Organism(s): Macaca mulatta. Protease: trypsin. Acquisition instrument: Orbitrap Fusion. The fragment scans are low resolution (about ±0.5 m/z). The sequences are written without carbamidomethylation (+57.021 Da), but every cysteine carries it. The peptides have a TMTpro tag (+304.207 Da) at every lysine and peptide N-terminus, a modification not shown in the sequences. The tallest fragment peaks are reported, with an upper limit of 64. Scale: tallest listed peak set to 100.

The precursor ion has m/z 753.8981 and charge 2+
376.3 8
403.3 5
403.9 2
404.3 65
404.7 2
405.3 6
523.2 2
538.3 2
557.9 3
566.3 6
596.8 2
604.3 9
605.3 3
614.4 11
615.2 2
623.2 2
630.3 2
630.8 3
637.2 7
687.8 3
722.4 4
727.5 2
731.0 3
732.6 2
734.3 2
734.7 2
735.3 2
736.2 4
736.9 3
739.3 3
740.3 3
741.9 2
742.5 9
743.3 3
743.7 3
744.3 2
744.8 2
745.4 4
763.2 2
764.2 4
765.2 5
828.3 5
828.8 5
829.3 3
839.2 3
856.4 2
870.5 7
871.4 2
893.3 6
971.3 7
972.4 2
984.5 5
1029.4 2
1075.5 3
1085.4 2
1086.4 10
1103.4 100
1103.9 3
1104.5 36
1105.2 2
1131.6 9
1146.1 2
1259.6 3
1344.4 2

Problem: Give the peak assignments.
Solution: b1 404.3, y4 523.2, b3 614.4, y5 637.2, b4 742.5, y6 765.2, b5 870.5, b5 M+1 871.4, y7 893.3, b6 984.5, y9-H2O 1085.4, y9-NH3 1086.4, y9 1103.4, b7 1131.6, b8 1259.6

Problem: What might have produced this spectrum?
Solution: VPLQQNFQDN 99%

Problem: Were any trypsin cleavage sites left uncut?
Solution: No missed sites.

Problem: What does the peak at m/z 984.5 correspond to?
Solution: The identity of the m/z 984.5 peak is b6: the first 6 residues (VPLQQN), charge 1+.

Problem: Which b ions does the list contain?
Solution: b1, b3, b4, b5, b6, b7 and b8.

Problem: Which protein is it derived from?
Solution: Lipocalin 2 (LCN2, H9H4D4), residues 75 to 84; number of other genes with the same peptide: 1.